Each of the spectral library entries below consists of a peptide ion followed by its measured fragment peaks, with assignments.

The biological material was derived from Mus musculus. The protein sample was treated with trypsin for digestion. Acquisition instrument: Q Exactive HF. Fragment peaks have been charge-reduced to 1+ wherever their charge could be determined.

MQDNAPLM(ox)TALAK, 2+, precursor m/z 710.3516
-----
	147.113: 9 "y1"
	149.074: 25
	207.113: 5
	218.150: 8 "y2"
	235.108: 9
	243.080: 15 "b2-NH3"
	244.093: 6 "int(QD)"
	244.868: 3
	250.953: 3
	260.106: 48 "b2"
	301.115: 4 "int(DNA)"
	331.234: 5 "y3"
	341.110: 5
	348.191: 13
	375.133: 3 "b3"
	430.750: 4 "y8(2+)"
	472.150: 5 "b4-NH3"
	477.228: 3
	503.319: 9 "y5"
	515.190: 4
	538.109: 4
	547.231: 3
	560.214: 21 "b5"
	566.557: 3
	635.825: 5 "y12-H2O(2+)"
	638.979: 3
	652.329: 3
	678.342: 3
	717.352: 21
	732.954: 3
	796.495: 42 "y8-CH4SO"
	832.378: 7
	860.490: 100 "y8"
	931.525: 4 "y9"
	960.477: 7
	1045.574: 17 "y10"
	1096.597: 25 "y11-CH4SO"
	1160.597: 51 "y11"
	1317.196: 4
	1382.215: 4
-----
Confidence: almost certain, 99%

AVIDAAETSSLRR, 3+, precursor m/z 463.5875
-----
	143.118: 23 "a2"
	149.024: 1
	149.045: 2
	167.056: 5
	171.113: 9 "b2"
	175.119: 10 "y1"
	187.090: 2
	201.124: 1 "int(SL)"
	223.064: 10
	225.043: 2
	229.118: 2 "int(ID)"
	235.094: 1
	258.108: 1 "int(DAA)"
	272.172: 2
	299.062: 1
	300.156: 1 "int(IDA)"
	341.017: 1
	342.018: 2
	343.016: 3
	359.029: 24
	360.027: 80
	429.089: 5
	430.087: 56
	446.117: 12
	446.269: 5
	460.252: 1 "y8(2+)"
	536.284: 2
	570.277: 2
	601.335: 5
	649.335: 7
	665.330: 2
	716.384: 2
	719.417: 4 "y6"
	796.372: 4
	813.438: 21
	902.476: 1 "y8-NH3"
	990.534: 51 "y9"
	1105.560: 58 "y10"
	1218.645: 100 "y11"
	1306.234: 1
-----
Confidence: almost certain, 99%

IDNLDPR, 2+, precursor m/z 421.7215
-----
	147.113: 5
	149.024: 6
	151.028: 1
	157.134: 2
	158.093: 1 "y1-NH3"
	171.113: 2
	175.119: 16 "y1"
	183.113: 1
	195.088: 3
	200.140: 2 "int(NL-CO)"
	201.124: 8 "a2"
	207.113: 8
	228.134: 2 "int(NL)"
	229.119: 6 "b2"
	235.108: 5
	242.150: 1
	255.145: 4 "y2-NH3"
	258.145: 1
	272.172: 100 "y2"
	300.180: 1
	343.162: 7 "b3"
	385.256: 7
	387.271: 1
	461.236: 2
	503.293: 3
	585.371: 1
	599.351: 3
	608.304: 10
	614.326: 9 "y5"
	627.997: 1
	647.355: 3
	673.399: 3
	679.342: 4
	729.352: 19 "y6"
-----
Confidence: almost certain, 99%

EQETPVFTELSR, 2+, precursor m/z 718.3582
-----
	147.076: 2
	167.081: 1
	169.134: 5 "int(PV-CO)"
	175.119: 3 "y1"
	185.092: 3
	195.077: 2
	197.128: 2 "int(PV)"
	203.103: 1 "int(ET-CO)"
	212.103: 4
	213.087: 5 "int(ET-H2O)"
	223.071: 2
	231.098: 3 "int(ET)"
	240.098: 24 "b2-H2O"
	241.082: 5 "b2-NH3"
	258.108: 7 "b2"
	341.146: 2
	352.113: 4
	369.140: 8 "b3-H2O"
	375.235: 4 "y3"
	387.150: 4 "b3"
	407.156: 3
	452.178: 4
	453.160: 1
	470.188: 7 "b4-H2O"
	605.324: 8 "y5"
	752.393: 23 "y6"
	826.429: 1
	851.462: 5 "y7"
	930.504: 2 "y8-H2O"
	948.514: 100 "y8"
	1049.563: 17 "y9"
	1160.593: 3 "y10-H2O"
	1178.606: 23 "y10"
	1435.784: 5
-----
Confidence: almost certain, 99%

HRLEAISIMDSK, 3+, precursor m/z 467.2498
-----
	143.118: 10
	147.113: 18 "y1"
	165.055: 8
	171.113: 8
	173.128: 18 "int(IS-CO)"
	175.119: 8
	182.082: 17
	191.118: 18
	201.123: 12 "int(IS)"
	216.134: 7 "y2-H2O"
	219.113: 29
	234.145: 43 "y2"
	285.196: 5
	345.224: 9
	349.171: 12 "y3"
	444.293: 20
	451.764: 4 "b8-H2O(2+)"
	480.213: 21 "y4"
	515.270: 5
	536.294: 41 "b4"
	541.299: 4
	579.337: 14 "a5"
	586.305: 8
	593.296: 7 "y5"
	607.331: 100 "b5"
	614.399: 24
	615.401: 36
	657.344: 7
	680.328: 41 "y6"
	692.420: 25 "a6"
	713.466: 7
	714.470: 29
	718.425: 7
	720.414: 18 "b6"
	785.505: 5
	789.436: 32 "b7-H2O"
	803.449: 59
	807.448: 42 "b7"
	915.502: 27
	920.535: 6 "b8"
-----
Confidence: almost certain, 99%